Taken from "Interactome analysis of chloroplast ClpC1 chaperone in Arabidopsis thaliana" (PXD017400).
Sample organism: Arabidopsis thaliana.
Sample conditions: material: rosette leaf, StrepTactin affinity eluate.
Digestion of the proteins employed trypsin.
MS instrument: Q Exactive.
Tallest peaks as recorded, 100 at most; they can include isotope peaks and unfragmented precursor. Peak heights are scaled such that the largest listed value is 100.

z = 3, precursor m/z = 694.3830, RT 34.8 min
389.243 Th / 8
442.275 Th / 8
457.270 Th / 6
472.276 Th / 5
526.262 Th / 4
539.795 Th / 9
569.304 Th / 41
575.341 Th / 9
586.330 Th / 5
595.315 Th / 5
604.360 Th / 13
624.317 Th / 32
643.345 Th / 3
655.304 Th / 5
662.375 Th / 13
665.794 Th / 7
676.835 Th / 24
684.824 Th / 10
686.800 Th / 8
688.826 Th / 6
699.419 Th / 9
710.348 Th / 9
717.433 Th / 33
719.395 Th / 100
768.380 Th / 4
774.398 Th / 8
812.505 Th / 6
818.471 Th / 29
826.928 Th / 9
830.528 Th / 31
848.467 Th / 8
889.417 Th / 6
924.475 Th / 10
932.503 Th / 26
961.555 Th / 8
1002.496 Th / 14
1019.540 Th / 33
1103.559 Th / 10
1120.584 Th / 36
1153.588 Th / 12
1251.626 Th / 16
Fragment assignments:
y3 389.243
y5 575.341
y6 662.375
y7 719.395
y8 818.471
y9 932.503
y10 1019.540
y11 1120.584
y12 1251.626
b6 717.433
b7 830.528
b8 961.555
y11-NH3 1103.559
b5-H2O 586.330
b6-H2O 699.419
b7-H2O 812.505
b8-H2O^2+ 472.276
Suggested sequence: FKNTLLIMTSNVGSSVIEK (0.99)
Calculated mass: 2080.1238 Da; Explained intensity: 59%; Backbone bonds with an ion: 10 of 18